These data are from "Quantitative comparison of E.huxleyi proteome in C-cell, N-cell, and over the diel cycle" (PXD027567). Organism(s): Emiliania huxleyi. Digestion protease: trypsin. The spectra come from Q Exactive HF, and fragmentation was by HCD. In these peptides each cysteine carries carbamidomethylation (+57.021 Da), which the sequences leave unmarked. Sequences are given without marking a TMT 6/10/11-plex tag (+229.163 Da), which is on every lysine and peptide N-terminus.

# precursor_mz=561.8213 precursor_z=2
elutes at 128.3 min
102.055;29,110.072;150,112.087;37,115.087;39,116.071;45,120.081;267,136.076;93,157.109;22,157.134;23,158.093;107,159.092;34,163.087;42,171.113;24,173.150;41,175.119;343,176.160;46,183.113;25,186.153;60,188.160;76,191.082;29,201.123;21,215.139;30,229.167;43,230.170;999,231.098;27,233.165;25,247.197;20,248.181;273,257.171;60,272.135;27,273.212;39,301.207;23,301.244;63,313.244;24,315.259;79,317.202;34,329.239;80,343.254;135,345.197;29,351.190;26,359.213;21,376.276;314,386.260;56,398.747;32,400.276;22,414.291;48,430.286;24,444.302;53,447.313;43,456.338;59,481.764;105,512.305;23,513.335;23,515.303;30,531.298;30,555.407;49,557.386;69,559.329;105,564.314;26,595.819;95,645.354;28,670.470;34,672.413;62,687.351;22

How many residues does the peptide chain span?
Residue count: 7.

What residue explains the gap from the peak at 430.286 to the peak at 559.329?
The interval measures 129.043 and matches glutamate (E), residue mass 129.043.

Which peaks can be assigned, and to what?
y1 +R (175.119), y4 +LFE (564.314), b1 +V (329.239), b2 +T (430.286), b3 +E (559.329), b4 +L (672.413), y1-H2O (157.109), y1-NH3 (158.093), a1 (301.244), immonium E (102.055), immonium R-NH3 (112.087), immonium F (120.081), whole tag (230.170)

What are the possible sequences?
* VTELFER, probability 0.95

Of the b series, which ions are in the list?
b1, b2, b3 and b4.